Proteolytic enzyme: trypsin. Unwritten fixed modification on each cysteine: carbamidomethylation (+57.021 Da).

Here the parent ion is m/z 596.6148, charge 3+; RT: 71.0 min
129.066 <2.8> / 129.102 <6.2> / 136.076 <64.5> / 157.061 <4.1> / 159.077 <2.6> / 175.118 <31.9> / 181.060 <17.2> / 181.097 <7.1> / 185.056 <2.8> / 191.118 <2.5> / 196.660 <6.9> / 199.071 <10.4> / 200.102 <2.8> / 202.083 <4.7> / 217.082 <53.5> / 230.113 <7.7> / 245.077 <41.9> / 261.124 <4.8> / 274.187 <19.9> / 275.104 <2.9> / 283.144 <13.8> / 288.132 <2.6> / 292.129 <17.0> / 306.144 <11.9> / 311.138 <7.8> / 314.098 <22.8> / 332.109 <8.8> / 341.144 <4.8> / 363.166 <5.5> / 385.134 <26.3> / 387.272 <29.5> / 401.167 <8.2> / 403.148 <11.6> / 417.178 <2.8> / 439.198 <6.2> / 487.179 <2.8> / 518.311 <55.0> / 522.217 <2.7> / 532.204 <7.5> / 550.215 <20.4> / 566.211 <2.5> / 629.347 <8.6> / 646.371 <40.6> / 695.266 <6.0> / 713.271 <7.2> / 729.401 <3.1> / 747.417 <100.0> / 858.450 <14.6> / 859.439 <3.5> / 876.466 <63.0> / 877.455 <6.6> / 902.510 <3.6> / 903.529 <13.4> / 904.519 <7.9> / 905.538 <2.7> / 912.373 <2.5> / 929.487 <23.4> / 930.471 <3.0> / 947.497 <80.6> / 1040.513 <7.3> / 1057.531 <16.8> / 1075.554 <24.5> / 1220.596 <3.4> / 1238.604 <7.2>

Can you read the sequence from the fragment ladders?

The precursor has m/z 596.6148 and charge 3+, which gives a neutral mass of 1786.823 Da.

y series, read from the C-terminus, beginning at water plus a proton (19.018):
y1 175.118: +156.100 = R
y2 274.187: +99.069 = V
y3 387.272: +113.085 = L/I
y4 518.311: +131.039 = M
y5 646.371: +128.060 = Q
y6 747.417: +101.046 = T
y7 876.466: +129.049 = E
y8 947.497: +71.031 = A
y9 1075.554: +128.057 = Q
Beyond the last y ion, up to the whole peptide (MH+): 712.28 = residues left unassigned

Start at 1.007 (a proton) and follow the b series from the N-terminus:
b2 245.077: +244.070 = possibly D + E, or M(+15.99) + P
b3 332.109: +87.032 = S
b4 403.148: +71.039 = A
b5 550.215: +147.067 = F
b6 713.271: +163.056 = Y
b8 912.373: +199.102 = possibly A + Q

These singly charged ions give only part of the sequence: {244.070}SAFYQAETQMLVR. L stands for leucine or isoleucine, which have the same mass.

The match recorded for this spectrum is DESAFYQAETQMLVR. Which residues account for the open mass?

244.070 = DE (calculated 244.070)
Total: 1786.820 Da calculated, 1786.823 Da from the precursor.

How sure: very high
Fragment assignments:
175.118: y1
274.187: y2
387.272: y3
518.311: y4
646.371: y5
747.417: y6
876.466: y7
947.497: y8
1075.554: y9
245.077: b2
332.109: b3
403.148: b4
550.215: b5
713.271: b6
912.373: b8
629.347: y5-NH3
729.401: y6-H2O
858.450: y7-H2O
859.439: y7-NH3
929.487: y8-H2O
930.471: y8-NH3
314.098: b3-H2O
385.134: b4-H2O
532.204: b5-H2O
695.266: b6-H2O
217.082: a2
522.217: a5
159.077: internal-SA
200.102: internal-QA
230.113: internal-TQ
283.144: internal-FY-CO
288.132: internal-SAF-H2O
292.129: internal-YQ
306.144: internal-SAF
311.138: internal-FY
363.166: internal-YQA
439.198: internal-FYQ
136.076: imm(Y)